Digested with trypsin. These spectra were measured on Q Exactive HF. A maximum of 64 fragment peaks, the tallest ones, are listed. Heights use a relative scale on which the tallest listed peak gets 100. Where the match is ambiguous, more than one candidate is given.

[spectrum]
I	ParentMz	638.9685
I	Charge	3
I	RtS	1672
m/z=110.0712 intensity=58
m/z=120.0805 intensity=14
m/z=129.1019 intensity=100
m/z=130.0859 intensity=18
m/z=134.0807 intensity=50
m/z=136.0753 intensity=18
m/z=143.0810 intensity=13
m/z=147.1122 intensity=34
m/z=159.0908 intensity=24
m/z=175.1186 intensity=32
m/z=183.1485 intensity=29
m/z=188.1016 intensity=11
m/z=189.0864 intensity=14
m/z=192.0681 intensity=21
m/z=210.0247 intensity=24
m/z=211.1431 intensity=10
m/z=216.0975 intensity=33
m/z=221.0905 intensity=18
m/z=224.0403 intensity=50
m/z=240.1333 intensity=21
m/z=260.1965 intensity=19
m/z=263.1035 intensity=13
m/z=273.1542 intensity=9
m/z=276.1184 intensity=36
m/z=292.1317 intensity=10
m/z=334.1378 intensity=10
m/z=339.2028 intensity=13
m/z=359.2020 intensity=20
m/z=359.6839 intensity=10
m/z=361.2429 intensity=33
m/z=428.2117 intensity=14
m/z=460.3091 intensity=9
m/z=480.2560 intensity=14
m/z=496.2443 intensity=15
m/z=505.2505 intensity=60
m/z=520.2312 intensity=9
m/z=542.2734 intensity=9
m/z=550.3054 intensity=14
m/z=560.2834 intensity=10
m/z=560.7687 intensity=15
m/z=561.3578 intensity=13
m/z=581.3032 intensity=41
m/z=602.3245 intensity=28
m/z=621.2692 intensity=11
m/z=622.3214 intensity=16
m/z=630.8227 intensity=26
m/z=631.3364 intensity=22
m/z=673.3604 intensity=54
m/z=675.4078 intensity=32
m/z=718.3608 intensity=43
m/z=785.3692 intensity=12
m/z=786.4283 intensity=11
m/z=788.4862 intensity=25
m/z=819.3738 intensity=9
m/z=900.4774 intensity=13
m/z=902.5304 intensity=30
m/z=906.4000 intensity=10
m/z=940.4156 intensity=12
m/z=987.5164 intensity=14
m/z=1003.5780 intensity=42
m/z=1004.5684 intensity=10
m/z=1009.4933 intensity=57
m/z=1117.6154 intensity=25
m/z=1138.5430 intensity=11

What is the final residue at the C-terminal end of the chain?
R (arginine).

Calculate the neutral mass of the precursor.
1913.884 Da, found by subtracting 1.00728 from the m/z and multiplying the difference by 3.

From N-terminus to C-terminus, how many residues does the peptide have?
It contains 16 residues.

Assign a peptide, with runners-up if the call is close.
KEFDAWEPGHHTGTFR
Match probability: 99%

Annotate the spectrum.
110.07 [imm(H)], 120.08 [imm(F)], 159.09 [imm(W)], 175.12 [y1], 240.13 [b2-H2O], 334.14 [int(FDA)], 359.68 [y6 2+], 428.21 [y7 2+], 480.26 [y4], 496.24 [y9-H2O 2+], 505.25 [y9 2+], 560.77 [y10-H2O 2+], 581.30 [y5], 718.36 [y6], 906.40 [b7], 1009.49 [y9], 1138.54 [y10]

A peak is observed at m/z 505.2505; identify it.
At m/z 505.2505 the ion is y9 2+, which denotes the last 9 residues (PGHHTGTFR), charge 2+.

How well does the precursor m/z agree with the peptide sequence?
The m/z should be 638.9676 in theory, so the error is +1.4 ppm.